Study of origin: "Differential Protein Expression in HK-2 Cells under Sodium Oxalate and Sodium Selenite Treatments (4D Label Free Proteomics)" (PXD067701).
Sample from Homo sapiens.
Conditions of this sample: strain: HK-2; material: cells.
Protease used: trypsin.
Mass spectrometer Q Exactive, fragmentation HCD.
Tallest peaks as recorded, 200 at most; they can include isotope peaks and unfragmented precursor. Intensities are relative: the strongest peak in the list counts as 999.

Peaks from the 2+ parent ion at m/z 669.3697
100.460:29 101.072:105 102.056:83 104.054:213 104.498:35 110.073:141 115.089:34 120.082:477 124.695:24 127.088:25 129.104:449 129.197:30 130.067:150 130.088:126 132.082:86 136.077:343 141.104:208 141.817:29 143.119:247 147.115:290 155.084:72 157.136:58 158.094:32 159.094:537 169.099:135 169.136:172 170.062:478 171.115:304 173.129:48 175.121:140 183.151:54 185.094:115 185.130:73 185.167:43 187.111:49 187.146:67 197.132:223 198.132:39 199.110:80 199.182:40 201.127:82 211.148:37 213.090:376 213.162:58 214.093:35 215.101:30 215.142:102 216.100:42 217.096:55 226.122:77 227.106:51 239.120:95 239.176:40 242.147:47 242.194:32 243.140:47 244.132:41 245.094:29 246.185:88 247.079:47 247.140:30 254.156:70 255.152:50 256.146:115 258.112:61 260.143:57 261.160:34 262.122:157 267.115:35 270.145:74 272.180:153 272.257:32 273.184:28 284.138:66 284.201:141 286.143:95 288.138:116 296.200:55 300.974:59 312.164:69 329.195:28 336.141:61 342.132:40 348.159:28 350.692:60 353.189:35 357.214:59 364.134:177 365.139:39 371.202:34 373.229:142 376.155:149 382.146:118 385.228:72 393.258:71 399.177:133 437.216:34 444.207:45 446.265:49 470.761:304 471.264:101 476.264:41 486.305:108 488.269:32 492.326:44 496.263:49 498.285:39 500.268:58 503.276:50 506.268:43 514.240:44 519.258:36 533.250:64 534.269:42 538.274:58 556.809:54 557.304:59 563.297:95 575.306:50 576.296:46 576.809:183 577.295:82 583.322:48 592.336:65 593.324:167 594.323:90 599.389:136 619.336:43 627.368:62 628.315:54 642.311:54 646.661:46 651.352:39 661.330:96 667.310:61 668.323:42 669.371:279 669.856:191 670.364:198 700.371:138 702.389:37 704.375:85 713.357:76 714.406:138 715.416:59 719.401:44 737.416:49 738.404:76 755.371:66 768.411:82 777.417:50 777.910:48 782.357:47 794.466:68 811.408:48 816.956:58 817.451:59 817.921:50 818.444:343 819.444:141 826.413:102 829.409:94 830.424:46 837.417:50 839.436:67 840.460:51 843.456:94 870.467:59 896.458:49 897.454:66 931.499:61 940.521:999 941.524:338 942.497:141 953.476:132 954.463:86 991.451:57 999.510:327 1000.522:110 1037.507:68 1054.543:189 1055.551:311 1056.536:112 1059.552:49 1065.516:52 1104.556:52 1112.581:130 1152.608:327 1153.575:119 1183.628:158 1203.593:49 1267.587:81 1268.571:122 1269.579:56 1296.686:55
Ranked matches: {"GLLTNTMDVFVK": 0.90}
Mods: none
Explained intensity: 17%
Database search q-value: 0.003
Protein match: DNA-dependent protein kinase catalytic subunit (PRKDC, P78527)
Residues: 3996-4007
Taxon: Homo sapiens
Observed mass: 1336.725 Da
Order not fixed by the main ion series: G1-L2, M7-D8
Peak labels:
104.05 → imm(M)
120.08 → imm(F)
129.10 → y1-18
130.09 → y1-17
143.12 → a2
147.12 → y1
171.12 → b2
246.19 → y2
284.20 → b3
393.26 → y3
492.33 → y4
519.26 → y9-17^2
575.31 → y10-18^2
583.32 → b6-17
669.37 → prec^2
738.40 → y6
839.44 → y7
953.48 → y8
1037.51 → y9-17
1054.54 → y9